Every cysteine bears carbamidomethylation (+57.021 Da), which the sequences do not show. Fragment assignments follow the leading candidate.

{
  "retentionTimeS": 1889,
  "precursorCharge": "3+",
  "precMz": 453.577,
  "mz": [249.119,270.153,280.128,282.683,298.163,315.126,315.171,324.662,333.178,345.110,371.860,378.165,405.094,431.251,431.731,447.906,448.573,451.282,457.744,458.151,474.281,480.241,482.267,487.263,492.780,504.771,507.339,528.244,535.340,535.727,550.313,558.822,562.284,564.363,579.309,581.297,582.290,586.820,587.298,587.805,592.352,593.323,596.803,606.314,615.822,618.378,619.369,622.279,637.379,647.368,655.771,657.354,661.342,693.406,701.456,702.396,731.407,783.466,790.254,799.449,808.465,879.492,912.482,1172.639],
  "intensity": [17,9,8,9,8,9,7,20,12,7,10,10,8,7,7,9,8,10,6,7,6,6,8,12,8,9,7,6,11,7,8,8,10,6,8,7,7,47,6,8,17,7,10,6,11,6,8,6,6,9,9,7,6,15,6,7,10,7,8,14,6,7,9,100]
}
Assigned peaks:
- 333.178: y3
- 480.241: y4
- 581.297: y5
- 431.731: y8 2+
- 1172.639: y11
- 586.820: y11 2+
- 879.492: b8
- 315.171: y3-H2O
- 324.662: b6-NH3 2+
- 504.771: b9-H2O 2+
- 447.906: precursor-NH3 3+
- 378.165: int. TFE
What it could be:
* WGPRPAITFEGK | very likely
Modifications: none; Elemental formula: C64H95N17O16; Calculated mass: 1357.7143 Da; Share of listed intensity explained: 35%; Backbone bonds with an ion: 5 of 11; Species: Caulobacter vibrioides; Measured neutral mass: 1357.709 Da; Stretches of unproven order: G2-R4, P5-I7, E10-K12

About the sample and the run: Origin (species): Caulobacter vibrioides NA1000. Experimental condition: strain: NA1000; medium: PYE. Digestion was done with trypsin. Data acquired on timsTOF Pro.